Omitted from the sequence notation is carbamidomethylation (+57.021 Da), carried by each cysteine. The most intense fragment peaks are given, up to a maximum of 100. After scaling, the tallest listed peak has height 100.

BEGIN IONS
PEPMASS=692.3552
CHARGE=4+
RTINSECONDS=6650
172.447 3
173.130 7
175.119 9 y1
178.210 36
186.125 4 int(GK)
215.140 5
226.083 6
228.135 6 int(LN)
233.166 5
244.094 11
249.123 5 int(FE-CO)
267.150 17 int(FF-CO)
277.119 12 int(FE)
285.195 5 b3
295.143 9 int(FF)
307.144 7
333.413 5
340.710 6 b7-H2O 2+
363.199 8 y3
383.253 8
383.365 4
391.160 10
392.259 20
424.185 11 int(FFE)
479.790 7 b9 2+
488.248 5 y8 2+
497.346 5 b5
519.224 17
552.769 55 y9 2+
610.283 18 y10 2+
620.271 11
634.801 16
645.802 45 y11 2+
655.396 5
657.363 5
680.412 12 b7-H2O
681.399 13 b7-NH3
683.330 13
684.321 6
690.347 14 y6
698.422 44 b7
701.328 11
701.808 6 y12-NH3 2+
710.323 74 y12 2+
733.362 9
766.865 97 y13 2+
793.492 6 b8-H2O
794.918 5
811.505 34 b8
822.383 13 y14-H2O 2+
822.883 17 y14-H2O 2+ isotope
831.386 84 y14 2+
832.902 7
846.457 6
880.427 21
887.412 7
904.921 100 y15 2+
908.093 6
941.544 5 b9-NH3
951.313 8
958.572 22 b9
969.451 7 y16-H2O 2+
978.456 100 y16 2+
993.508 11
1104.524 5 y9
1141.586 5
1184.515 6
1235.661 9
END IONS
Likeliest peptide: VGKVLNSIFFELEADEREPTESTR (prob. 99%)
Mods: none
Calculated monoisotopic mass: 2765.3872 Da
Precursor mass error: +1.6 ppm
Share of listed intensity explained: 74%
Cleavages seen: 15 of 23
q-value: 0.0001
Taxon: Macaca mulatta
Precursor neutral mass: 2765.392 Da
Stretches of unproven order: V1-K3, V4-L5, N6-S7, R17-E18, P19-E21, S22-T23
Probable co-eluting peptide: ENFLFLTPDCK, charge 2, m/z 692.34; its peaks: 244.094: b2 | 307.144: y2 | 391.160: b3 | 519.224: y4 | 620.271: y5 | 880.427: y7 | 993.508: y8

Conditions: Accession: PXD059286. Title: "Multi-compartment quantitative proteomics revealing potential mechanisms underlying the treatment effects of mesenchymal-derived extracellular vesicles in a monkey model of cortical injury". Species: Macaca mulatta. Recorded for this sample: material: depleted plasma; health: cortical injury of primary motor cortex; time: 14 days after injury (before second infusion). The protein sample was treated with trypsin for digestion. The mass spectrometer used was Orbitrap Fusion Lumos, with HCD as the fragmentation method.